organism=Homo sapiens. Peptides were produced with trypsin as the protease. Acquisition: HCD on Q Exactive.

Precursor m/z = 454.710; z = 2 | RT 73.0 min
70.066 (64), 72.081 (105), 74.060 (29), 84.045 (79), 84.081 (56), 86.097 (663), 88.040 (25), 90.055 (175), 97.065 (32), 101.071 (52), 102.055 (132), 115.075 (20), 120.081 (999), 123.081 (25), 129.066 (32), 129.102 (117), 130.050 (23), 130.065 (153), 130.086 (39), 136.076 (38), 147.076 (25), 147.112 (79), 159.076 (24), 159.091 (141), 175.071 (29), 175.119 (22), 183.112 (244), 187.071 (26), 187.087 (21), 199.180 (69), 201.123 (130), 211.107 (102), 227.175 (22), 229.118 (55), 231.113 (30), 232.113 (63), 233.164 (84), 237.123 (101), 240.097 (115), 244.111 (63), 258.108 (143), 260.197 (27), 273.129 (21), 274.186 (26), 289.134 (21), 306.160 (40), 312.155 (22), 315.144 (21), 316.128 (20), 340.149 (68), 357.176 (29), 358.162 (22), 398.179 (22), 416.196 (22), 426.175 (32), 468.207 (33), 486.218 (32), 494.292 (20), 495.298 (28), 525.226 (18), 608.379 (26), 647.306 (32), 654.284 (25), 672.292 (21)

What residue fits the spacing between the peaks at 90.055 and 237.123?
The separation is 147.068, consistent with phenylalanine (F) at residue mass 147.068.

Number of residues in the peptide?
Number of residues: 7.

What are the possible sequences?
EVEQWFA (probable)

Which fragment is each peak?
y1 (90.055) | y2 (237.123) | b2 (229.118) | b3 (358.162) | b4 (486.218) | b5 (672.292) | b2-H2O (211.107) | b3-H2O (340.149) | b4-H2O (468.207) | b5-H2O (654.284) | a1 (102.055) | a2 (201.123) | EQ-H2O internal (240.097) | EQ internal (258.108) | QW internal (315.144) | VEQ internal (357.176) | immonium V (72.081) | immonium E-H2O (84.045) | immonium Q (101.071) | immonium F (120.081) | immonium W (159.091)

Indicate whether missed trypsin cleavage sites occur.
The peptide contains none.

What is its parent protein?
Keratin, type I cuticular Ha4 (KRT34, O76011), residues 242 to 248 (not unique: other genes encoding it, 2).

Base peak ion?
At m/z 120.081: immonium F, corresponding to the immonium ion of phenylalanine.

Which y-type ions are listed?
y1 and y2.